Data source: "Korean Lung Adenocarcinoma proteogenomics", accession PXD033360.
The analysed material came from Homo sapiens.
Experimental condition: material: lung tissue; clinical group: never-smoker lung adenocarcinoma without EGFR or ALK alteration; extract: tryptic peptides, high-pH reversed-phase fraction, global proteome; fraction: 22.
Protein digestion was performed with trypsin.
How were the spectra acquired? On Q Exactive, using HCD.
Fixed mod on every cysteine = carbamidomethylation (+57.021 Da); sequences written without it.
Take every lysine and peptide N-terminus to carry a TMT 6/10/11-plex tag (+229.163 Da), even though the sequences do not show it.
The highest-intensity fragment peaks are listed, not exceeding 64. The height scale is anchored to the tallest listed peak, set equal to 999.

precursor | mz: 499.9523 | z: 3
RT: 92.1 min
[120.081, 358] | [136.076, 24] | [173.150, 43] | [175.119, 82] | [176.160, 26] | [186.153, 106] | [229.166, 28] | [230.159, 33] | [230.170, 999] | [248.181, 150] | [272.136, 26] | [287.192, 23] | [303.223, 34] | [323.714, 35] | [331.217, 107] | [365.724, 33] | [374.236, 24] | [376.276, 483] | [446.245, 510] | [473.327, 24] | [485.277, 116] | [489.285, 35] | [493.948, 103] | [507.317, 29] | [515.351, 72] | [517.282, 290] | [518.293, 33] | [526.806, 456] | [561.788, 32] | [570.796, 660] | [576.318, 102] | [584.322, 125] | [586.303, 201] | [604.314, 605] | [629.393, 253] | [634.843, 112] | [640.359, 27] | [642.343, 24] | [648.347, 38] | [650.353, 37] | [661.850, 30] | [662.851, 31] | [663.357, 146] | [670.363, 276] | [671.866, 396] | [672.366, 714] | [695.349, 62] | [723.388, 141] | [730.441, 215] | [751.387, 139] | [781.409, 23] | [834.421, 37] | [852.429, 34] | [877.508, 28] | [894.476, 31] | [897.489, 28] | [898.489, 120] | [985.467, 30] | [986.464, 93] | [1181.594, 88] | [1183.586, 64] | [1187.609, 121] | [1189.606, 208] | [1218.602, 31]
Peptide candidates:
1) TDASFTNRK 0.99
PTMs: only the fixed ones
Formula: C59[13C]8H110N16[15N]2O20
Error: -0.1 ppm
Cleavages seen: 7 of 8
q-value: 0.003
Species: Homo sapiens
Termini: one end was not made by the enzyme
Order taken from the database: N7-R8
What each peak is: 376.276 is y(1) | 323.714 is y(3)^2+ | 374.236 is y(4)^2+ | 526.806 is y(7)^2+ | 584.322 is y(8)^2+ | 331.217 is b(1) | 446.245 is b(2) | 517.282 is b(3) | 604.314 is b(4) | 751.387 is b(5) | 852.429 is b(6) | 561.788 is b(8)^2+ | 515.351 is y(2)-NH3 | 629.393 is y(3)-NH3 | 730.441 is y(4)-NH3 | 365.724 is y(4)-NH3^2+ | 877.508 is y(5)-NH3 | 518.293 is y(7)-NH3^2+ | 586.303 is b(4)-H2O | 834.421 is b(6)-H2O | 303.223 is a(1) | 489.285 is a(3) | 576.318 is a(4) | 723.388 is a(5) | 493.948 is precursor-H2O^3+ | 120.081 is immonium F | 230.170 is intact tag